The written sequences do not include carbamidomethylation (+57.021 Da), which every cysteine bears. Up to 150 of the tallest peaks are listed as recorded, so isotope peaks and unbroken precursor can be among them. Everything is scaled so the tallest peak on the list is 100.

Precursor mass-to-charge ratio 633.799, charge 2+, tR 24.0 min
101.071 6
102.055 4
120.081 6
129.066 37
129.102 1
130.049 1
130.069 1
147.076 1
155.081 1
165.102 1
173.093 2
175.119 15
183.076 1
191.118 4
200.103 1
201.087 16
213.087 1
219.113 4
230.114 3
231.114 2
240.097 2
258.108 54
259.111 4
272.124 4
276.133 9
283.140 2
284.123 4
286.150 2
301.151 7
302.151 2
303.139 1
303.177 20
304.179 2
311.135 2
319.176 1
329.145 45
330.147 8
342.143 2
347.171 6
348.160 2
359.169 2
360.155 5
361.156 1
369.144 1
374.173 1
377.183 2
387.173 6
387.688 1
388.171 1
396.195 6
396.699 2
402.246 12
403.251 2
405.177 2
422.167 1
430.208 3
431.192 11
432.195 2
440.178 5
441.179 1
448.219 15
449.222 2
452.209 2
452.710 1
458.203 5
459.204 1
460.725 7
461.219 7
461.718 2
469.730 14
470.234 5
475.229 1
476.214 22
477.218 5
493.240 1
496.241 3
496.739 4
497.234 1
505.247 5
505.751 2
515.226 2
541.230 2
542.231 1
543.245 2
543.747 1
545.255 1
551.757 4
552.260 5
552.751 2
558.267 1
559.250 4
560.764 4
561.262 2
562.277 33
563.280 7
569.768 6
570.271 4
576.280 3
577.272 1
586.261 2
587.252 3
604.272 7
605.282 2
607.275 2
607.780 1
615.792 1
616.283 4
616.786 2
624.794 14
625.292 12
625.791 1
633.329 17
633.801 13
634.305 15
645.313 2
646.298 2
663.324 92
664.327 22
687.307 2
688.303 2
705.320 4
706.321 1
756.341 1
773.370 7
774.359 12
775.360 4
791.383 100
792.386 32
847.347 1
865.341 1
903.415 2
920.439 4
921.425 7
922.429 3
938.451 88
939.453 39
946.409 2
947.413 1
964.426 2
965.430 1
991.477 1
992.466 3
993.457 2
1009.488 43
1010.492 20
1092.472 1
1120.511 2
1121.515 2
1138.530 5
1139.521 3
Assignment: GAEAFQTCVQR
Certainty: 99%
Competing matches: nothing close
Mods: only the fixed ones
Formula: C52H83N17O18S
Monoisotopic mass: 1265.5823 Da
Share of listed intensity explained: 89%
Backbone bonds with an ion: 9 of 10
Stretches of unproven order: G1-A2
Fragment assignments: 101.071 [a(2)]; 102.055 [immonium E]; 120.081 [immonium F]; 129.066 [b(2)]; 130.069 [b(2) isotope]; 173.093 [AE-CO internal]; 175.119 [y(1)]; 183.076 [AE-H2O internal]; 191.118 [AF-CO internal]; 201.087 [AE internal]; 219.113 [AF internal]; 230.114 [a(3)]; 240.097 [b(3)-H2O]; 258.108 [b(3)]; 259.111 [b(3) isotope]; 272.124 [AEA internal]; 276.133 [FQ internal]; 286.150 [y(2)-NH3]; 301.151 [a(4)]; 302.151 [a(4) isotope]; 303.177 [y(2)]; 304.179 [y(2) isotope]; 311.135 [b(4)-H2O]; 329.145 [b(4)]; 330.147 [b(4) isotope]; 347.171 [AFQ internal]; 359.169 [FQT-H2O internal]; 361.156 [TCV internal]; 377.183 [FQT internal]; 396.195 [y(6)++]; 396.699 [y(6)++ isotope]; 402.246 [y(3)]; 403.251 [y(3) isotope]; 448.219 [a(5)]; 449.222 [a(5) isotope]; 458.203 [b(5)-H2O]; 459.204 [b(5)-H2O isotope]; 460.725 [y(7)-H2O++]; 461.219 [y(7)-NH3++]; 461.718 [y(7)-NH3++ isotope]; 469.730 [y(7)++]; 470.234 [y(7)++ isotope]; 476.214 [b(5)]; 477.218 [b(5) isotope]; 496.241 [y(8)-H2O++]; 496.739 [y(8)-NH3++]; 505.247 [y(8)++]; 505.751 [y(8)++ isotope]; 545.255 [y(4)-NH3]; 560.764 [y(9)-H2O++]; 561.262 [y(9)-H2O++ isotope]; 562.277 [y(4)]; 563.280 [y(4) isotope]; 569.768 [y(9)++]; 570.271 [y(9)++ isotope]; 576.280 [a(6)]; 586.261 [b(6)-H2O]; 587.252 [b(6)-NH3]; 604.272 [b(6)]; 624.794 [p-H2O++]; 625.292 [p-H2O++ isotope]; 625.791 [p-H2O++ 2nd isotope]; 633.801 [p++]; 634.305 [p++ isotope]; 645.313 [y(5)-H2O]; 646.298 [y(5)-NH3]; 663.324 [y(5)]; 664.327 [y(5) isotope]; 687.307 [b(7)-H2O]; 705.320 [b(7)]; 706.321 [b(7) isotope]; 773.370 [y(6)-H2O]; 774.359 [y(6)-NH3]; 775.360 [y(6)-NH3 isotope]; 791.383 [y(6)]; 792.386 [y(6) isotope]; 847.347 [b(8)-H2O]; 920.439 [y(7)-H2O]; 921.425 [y(7)-NH3]; 922.429 [y(7)-NH3 isotope]; 938.451 [y(7)]; 939.453 [y(7) isotope]; 946.409 [b(9)-H2O]; 947.413 [b(9)-H2O isotope]; 964.426 [b(9)]; 965.430 [b(9) isotope]; 991.477 [y(8)-H2O]; 992.466 [y(8)-NH3]; 1009.488 [y(8)]; 1010.492 [y(8) isotope]; 1092.472 [b(10)]; 1120.511 [y(9)-H2O]; 1121.515 [y(9)-H2O isotope]; 1138.530 [y(9)]

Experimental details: Fragmentation technique: HCD. Sample: chemically synthesised peptides.